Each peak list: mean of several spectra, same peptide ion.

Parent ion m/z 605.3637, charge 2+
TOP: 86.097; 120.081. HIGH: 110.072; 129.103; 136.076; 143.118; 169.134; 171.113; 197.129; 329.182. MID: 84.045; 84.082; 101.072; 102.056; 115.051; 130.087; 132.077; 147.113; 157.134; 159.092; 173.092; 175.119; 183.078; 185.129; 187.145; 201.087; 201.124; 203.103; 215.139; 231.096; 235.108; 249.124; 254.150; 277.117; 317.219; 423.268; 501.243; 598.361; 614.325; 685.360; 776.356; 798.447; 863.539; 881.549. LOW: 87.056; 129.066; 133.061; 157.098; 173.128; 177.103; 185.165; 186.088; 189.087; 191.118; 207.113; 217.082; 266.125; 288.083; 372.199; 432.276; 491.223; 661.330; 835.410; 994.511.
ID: VAIKGPLTTPVGG (0.90)
Mods: none
Molecular formula: C55H96N14O16
Intensity explained: 31%
Species: Escherichia coli
Ions assigned: [(84.082, "K-17 immonium"), (86.097, "L/I immonium"), (115.051, "y2-18"), (133.061, "y2"), (143.118, "a2"), (171.113, "b2"), (254.150, "PVG internal"), (329.182, "y4"), (432.276, "b9-18^2+"), (863.539, "b9-18"), (881.549, "b9")]

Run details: The material is from Escherichia coli. The fragmentation method was HCD.